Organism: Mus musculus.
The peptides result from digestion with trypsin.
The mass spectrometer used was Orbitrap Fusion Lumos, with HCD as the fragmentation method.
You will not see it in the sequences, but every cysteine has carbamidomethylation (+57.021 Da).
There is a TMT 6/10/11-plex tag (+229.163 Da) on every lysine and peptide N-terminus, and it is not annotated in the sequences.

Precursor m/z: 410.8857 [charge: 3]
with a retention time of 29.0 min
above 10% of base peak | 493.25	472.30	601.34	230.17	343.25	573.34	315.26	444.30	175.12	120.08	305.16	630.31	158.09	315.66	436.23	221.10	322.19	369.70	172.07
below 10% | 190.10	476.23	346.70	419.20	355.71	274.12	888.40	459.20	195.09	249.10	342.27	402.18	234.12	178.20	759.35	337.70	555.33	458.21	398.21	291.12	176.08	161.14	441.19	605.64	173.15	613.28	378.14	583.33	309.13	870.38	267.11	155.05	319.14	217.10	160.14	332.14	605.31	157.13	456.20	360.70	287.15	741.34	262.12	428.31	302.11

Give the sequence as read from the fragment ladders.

The precursor at m/z 410.8857, charge 3+, has a neutral mass of 1229.635 Da.

Starting from water plus a proton (19.018), the y series reads from the C-terminus:
y1 175.12: +156.10 = R
y2 322.19: +147.07 = F
y3 436.23: +114.04 = N
y4 493.25: +57.02 = G
y5 630.31: +137.06 = H
y6 759.35: +129.04 = E
y7 888.40: +129.05 = E
Gap between the last y ion and the whole peptide (MH+): 342.24 = L/I with the terminal +229.16

Here is the b series, read from the N-terminus and starting from a proton (1.007):
b1 343.25: +342.24 = L/I with the terminal +229.16
b2 472.30: +129.05 = E
b3 601.34: +129.04 = E

IEEHGNFR matches; calculated mass 1229.636 Da. The steps do not tell L from I, so the letters chosen there are not shown by the ladders.

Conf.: 99%
Annotated peaks: y1 = 175.12; y2 = 322.19; y3 = 436.23; y4 = 493.25; y5 = 630.31; y5^2 = 315.66; y6 = 759.35; y7 = 888.40; b1 = 343.25; b2 = 472.30; b3 = 601.34; b4^2 = 369.70; b5^2 = 398.21; y1-17 = 158.09; y2-17 = 305.16; y3-17 = 419.20; y4-17 = 476.23; y5-17 = 613.28; y6-18 = 741.34; y7-18 = 870.38; b3-18 = 583.33; b4-18^2 = 360.70; a1 = 315.26; a2 = 444.30; a3 = 573.34; int GN = 172.07; int HG = 195.09; int NF-28 = 234.12; int EH-18 = 249.10; int NF = 262.12; int EH = 267.11; int HGN = 309.13; int GNF = 319.14; int HGNF = 456.20; imm(F) = 120.08; whole tag = 230.17